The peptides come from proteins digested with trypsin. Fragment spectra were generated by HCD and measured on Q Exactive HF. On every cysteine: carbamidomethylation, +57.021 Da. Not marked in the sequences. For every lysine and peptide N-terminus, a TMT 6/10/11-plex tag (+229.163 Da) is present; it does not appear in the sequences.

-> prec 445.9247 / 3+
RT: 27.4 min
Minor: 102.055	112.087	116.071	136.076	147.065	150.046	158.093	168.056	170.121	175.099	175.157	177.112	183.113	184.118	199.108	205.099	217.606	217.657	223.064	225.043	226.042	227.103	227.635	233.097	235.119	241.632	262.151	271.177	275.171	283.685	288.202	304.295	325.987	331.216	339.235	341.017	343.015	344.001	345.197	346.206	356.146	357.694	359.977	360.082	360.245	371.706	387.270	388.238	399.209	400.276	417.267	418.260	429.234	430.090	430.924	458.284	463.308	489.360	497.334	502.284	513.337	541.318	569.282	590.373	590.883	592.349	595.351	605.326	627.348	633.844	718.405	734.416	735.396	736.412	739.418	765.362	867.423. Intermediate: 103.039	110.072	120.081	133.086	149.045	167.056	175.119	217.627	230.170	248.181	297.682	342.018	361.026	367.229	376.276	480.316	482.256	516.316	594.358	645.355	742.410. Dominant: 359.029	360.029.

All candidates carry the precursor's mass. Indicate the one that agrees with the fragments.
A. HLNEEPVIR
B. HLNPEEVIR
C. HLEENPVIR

B: HLNPEEVIR. The b and y ion matches total 10 for A, 13 for B and 6 for C.

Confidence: confident
Assigned peaks: 102.055 -> imm E; 110.072 -> imm H; 112.087 -> imm R-NH3; 158.093 -> y1-NH3+; 175.119 -> y1+; 184.118 -> b1++; 230.170 -> intact tag; 271.177 -> y2-NH3+; 288.202 -> y2+; 297.682 -> b3++; 339.235 -> a1+; 346.206 -> b4++; 356.146 -> int(PEE); 367.229 -> b1+; 371.706 -> y6++; 387.270 -> y3+; 480.316 -> b2+; 516.316 -> y4+; 594.358 -> b3+; 627.348 -> y5-H2O+; 645.355 -> y5+; 742.410 -> y6+